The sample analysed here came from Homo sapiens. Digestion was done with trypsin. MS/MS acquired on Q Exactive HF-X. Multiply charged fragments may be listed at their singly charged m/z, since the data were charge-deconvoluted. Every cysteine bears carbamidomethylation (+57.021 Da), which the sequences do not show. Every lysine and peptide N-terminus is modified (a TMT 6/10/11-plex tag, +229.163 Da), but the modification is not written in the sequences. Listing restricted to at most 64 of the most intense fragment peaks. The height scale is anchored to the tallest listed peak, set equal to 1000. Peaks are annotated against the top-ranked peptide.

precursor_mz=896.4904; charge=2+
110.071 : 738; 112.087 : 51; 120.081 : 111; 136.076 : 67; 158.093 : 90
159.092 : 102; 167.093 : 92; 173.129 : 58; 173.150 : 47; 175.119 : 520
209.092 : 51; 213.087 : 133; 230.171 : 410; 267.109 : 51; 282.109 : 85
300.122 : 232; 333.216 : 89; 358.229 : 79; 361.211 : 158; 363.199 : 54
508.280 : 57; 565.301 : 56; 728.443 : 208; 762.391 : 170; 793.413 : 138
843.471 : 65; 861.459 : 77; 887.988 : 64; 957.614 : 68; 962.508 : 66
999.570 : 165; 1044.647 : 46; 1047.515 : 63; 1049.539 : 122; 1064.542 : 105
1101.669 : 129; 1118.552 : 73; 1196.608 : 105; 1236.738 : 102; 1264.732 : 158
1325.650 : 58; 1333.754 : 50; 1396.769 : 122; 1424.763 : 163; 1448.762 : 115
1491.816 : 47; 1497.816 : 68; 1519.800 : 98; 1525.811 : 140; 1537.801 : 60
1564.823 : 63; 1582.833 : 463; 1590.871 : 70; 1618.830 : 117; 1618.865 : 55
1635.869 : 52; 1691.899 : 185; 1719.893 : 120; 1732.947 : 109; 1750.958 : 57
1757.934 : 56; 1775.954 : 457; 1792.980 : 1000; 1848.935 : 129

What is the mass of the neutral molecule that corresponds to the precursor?
1790.966 Da, calculated as (m/z − 1.00728) × 2.

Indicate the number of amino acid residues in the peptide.
It contains 14 residues.

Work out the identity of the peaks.
112.087 [imm. R-NH3] | 120.081 [imm. F] | 158.093 [y(1)-NH3] | 175.119 [y(1)] | 230.171 [cleaved tag] | 333.216 [a(1)] | 361.211 [b(1)] | 508.280 [b(2)] | 565.301 [b(3)] | 728.443 [y(7)] | 793.413 [b(5)] | 843.471 [y(8)] | 999.570 [y(9)] | 1047.515 [b(7)-NH3] | 1064.542 [b(7)] | 1118.552 [b(8)-NH3]

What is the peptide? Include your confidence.
MFGIDRDAIAQAVR
Certainty: 0.99
Next best: none close

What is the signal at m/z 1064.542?
The identity of the m/z 1064.542 peak is b(7): the first 7 residues (MFGIDRD), charge 1+.